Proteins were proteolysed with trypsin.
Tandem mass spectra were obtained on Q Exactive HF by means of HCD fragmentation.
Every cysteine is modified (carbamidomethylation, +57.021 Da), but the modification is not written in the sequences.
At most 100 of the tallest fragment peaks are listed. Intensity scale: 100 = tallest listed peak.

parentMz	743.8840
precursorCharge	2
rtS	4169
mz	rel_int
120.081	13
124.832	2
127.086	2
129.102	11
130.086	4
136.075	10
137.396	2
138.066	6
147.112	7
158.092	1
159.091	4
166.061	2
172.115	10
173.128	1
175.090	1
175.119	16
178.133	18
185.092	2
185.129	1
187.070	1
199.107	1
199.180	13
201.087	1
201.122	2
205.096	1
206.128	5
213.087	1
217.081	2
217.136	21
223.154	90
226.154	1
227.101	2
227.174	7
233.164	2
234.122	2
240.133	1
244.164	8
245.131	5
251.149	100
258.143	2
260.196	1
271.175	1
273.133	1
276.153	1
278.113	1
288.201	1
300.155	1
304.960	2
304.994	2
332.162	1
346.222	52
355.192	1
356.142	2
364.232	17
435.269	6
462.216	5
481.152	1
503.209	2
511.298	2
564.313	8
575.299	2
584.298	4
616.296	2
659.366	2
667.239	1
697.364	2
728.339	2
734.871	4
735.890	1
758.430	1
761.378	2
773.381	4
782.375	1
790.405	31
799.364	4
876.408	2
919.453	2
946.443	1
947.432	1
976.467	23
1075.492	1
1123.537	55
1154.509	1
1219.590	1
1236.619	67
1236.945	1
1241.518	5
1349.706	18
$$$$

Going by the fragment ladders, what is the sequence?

The 2+ precursor at m/z 743.8840 corresponds to a neutral mass of 1485.753 Da.

y series, C-terminal end first, starting from the mass of water plus a proton (19.018):
y1 175.119: +156.101 = R
y2 288.201: +113.082 = L/I
y3 435.269: +147.068 = F
y4 564.313: +129.044 = E
y6 790.405: +226.092 = maybe E + P; order not shown
y7 919.453: +129.048 = E
y8 976.467: +57.014 = G
y9 1123.537: +147.070 = F
y10 1236.619: +113.082 = L/I
y11 1349.706: +113.087 = L/I
MH+ minus the last y ion: 137.05 = H

The b ladder begins at 1.007 (a proton) and is read from the N-terminus:
b2 251.149: +250.142 = maybe H + L/I; order not shown
b3 364.232: +113.083 = L/I
b4 511.298: +147.066 = F
b(n) 697.364: +186.066 = maybe W, or A + D, or E + G; order not shown

The steps fix HLLFGE[226.092 Da]EFLR, where a mass stands for residues that they leave open. L stands for leucine or isoleucine, which have the same mass.

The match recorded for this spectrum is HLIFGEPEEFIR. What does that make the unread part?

226.092: PE, 226.095 by calculation
Whole peptide: calculated 1485.762 Da, measured 1485.753.

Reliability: 0.99
Fragment annotation:
- 251.149: b2
- 223.154: a2
- 1236.619: y10
- 1123.537: y9
- 346.222: b3-18
- 790.405: y6
- 976.467: y8
- 1349.706: y11
- 364.232: b3
- 175.119: y1
- 199.180: int(LI-28)
- 120.081: immonium F
- 564.313: y4
- 227.174: int(LI)
- 435.269: y3
- 734.871: p-18^2
- 773.381: y6-17
- 697.364: b6
- 616.296: int(PEEFI)
- 511.298: b4
- 227.101: int(EP)
- 503.209: int(PEEF)
- 356.142: int(EPE)
- 919.453: y7
- 187.070: int(GE)
- 158.092: y1-17
- 288.201: y2
- 199.107: int(EP-28)
- 205.096: int(FG)
- 271.175: y2-17
- 1219.590: y10-17